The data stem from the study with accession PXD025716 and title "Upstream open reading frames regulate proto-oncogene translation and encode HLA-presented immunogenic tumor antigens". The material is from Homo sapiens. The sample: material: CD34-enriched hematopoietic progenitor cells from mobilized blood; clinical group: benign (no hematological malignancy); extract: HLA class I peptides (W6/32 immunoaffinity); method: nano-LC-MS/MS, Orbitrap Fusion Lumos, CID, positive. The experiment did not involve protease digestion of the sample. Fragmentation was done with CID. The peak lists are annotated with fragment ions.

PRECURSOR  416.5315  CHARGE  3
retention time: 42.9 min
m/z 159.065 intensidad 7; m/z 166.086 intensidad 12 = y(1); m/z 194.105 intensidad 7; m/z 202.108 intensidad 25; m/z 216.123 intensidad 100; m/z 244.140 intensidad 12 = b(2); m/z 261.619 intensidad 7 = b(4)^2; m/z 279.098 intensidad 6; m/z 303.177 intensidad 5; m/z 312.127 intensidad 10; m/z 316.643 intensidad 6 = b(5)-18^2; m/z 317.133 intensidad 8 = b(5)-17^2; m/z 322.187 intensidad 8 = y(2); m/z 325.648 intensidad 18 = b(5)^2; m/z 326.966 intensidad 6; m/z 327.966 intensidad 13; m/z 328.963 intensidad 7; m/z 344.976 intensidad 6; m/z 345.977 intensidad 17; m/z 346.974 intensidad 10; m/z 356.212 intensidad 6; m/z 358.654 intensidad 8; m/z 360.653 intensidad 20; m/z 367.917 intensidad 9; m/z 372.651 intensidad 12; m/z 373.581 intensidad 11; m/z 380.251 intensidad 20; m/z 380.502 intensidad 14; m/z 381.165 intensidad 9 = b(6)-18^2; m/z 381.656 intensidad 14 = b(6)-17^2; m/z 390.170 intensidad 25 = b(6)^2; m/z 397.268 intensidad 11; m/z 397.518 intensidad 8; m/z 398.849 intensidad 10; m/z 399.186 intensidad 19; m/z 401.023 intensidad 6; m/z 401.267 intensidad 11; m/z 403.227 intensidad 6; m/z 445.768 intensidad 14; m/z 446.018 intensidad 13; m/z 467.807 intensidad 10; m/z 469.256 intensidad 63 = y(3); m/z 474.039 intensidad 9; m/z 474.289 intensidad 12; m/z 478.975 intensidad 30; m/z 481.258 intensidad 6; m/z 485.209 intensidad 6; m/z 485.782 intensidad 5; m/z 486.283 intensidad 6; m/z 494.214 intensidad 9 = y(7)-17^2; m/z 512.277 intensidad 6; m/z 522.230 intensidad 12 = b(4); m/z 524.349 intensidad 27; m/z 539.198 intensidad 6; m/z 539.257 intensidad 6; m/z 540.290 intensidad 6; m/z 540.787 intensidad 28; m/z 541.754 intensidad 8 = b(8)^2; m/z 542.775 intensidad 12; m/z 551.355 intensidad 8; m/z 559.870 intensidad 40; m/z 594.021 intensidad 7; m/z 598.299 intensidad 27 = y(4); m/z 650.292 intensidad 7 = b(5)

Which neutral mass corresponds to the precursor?
Neutral mass: 1246.573 Da; formula: (m/z − 1.00728) × 3.

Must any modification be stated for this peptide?
No, there is none to report.

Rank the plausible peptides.
SRYDQEFRF
Conf.: 0.99

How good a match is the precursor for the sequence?
Taking 416.5316 as the calculated m/z, the error equals -0.3 ppm.

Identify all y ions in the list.
y1, y2, y3 and y4.

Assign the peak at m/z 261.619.
m/z 261.619 is b(4)^2: the first 4 residues (SRYD), charge 2+.

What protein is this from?
B box and SPRY domain-containing protein (BSPRY, Q5W0U4), residues 328 to 336.